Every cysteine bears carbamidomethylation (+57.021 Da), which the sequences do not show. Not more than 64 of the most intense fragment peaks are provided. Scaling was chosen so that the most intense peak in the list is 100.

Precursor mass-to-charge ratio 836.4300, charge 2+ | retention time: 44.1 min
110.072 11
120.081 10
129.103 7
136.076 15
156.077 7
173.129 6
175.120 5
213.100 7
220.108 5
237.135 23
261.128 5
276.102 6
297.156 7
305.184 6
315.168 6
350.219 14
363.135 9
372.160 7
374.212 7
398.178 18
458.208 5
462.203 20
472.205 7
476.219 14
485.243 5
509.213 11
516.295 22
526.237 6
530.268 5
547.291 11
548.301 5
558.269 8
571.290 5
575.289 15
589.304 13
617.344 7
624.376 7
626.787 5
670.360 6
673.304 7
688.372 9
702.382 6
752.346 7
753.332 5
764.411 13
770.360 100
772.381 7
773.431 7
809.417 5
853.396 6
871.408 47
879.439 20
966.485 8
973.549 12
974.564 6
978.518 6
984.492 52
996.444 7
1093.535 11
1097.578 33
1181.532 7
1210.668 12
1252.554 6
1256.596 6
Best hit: VSQM(+15.99)LILTPFQGQGH, 0.99
Modifications: oxidation on M4
Theoretical neutral mass: 1670.8450 Da
Mass error: +0.3 ppm
Explained intensity: 62%
Bonds covered: 11 of 14
From protein: Histone acetyltransferase type B catalytic subunit (HAT1, O14929)
Protein's organism: Homo sapiens
Neutral mass: 1670.845 Da
Assignments: 770.360 y7+, 984.492 y9+, 871.408 y8+, 1097.578 y10+, 462.203 b4+, 398.178 y4+, 575.289 b5+, 476.219 internal SQM(+15.99)L, 1210.668 y11+, 110.072 immonium H, 509.213 y5-NH3+, 547.291 a5+, 120.081 immonium F, 363.135 internal SQM(+15.99), 688.372 b6+, 966.485 y9-H2O+, 558.269 internal PFQGQ, 297.156 b3-H2O+, 673.304 y6+, 213.100 y2+, 374.212 internal M(+15.99)LI, 624.376 b6-CH4SO+, 156.077 y1+, 315.168 b3+, 670.360 b6-H2O+, 526.237 y5+, 853.396 y8-H2O+, 276.102 internal QM(+15.99), 753.332 y7-NH3+, 261.128 internal M(+15.99)L

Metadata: Biological source: Homo sapiens. Fragmentation method: HCD.